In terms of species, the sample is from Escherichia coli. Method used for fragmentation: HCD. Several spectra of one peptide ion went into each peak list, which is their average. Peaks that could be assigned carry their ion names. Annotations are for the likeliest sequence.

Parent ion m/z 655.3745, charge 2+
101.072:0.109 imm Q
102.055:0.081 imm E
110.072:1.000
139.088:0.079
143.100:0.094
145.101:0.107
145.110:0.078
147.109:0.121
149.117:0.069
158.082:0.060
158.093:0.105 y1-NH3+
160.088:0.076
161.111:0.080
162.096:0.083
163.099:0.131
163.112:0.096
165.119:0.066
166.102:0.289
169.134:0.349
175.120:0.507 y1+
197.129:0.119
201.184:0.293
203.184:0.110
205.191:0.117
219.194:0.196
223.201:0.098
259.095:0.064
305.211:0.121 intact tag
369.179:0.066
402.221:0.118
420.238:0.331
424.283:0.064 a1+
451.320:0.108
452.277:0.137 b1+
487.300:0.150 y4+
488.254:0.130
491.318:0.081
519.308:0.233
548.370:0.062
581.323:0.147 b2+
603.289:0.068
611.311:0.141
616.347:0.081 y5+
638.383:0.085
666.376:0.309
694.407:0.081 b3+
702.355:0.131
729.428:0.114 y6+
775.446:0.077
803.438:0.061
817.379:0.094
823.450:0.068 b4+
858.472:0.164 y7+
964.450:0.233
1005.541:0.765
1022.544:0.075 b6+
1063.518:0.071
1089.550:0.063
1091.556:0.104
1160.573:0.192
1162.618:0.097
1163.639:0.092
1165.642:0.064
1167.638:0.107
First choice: (+304.21)-FEIEQAIR, probability 99%
Modifications: an iTRAQ 8-plex tag on the N-terminus
Calculated monoisotopic mass: 1308.7345 Da
Matched intensity: 21%
Backbone bonds with an ion: 6 of 7
Protein: Inner membrane transport protein YajR (yajR, P77726)
Residues: 445-452